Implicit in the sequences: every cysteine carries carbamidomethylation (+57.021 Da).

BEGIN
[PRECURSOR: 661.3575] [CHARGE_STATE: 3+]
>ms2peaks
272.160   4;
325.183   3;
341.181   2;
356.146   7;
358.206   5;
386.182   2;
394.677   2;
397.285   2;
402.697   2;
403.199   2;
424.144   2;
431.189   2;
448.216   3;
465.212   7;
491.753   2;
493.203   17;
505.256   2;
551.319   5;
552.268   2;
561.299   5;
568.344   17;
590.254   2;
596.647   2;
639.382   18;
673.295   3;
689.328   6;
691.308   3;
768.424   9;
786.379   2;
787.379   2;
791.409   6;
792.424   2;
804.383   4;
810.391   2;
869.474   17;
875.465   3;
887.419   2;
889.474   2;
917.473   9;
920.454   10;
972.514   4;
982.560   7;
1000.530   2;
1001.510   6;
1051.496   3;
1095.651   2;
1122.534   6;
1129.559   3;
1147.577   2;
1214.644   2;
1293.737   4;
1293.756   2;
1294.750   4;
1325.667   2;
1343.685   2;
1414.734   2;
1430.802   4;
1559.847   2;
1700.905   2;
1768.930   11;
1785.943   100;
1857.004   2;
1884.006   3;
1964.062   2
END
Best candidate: AAALALGAAAGCMLKSGRHR
Probability: 60%
Assignments: 568.34: b7, 639.38: b8, 1129.56: b13, 1325.67: y12-H2O, 1343.69: y12, 1414.73: y13, 1768.93: y17

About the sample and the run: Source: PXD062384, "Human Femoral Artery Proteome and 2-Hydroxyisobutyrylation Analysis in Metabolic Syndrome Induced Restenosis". Material from Homo sapiens was analysed. Proteins were proteolysed with trypsin. Mass spectrometer: timsTOF Pro. Note that fragments of known charge are reported as if singly charged.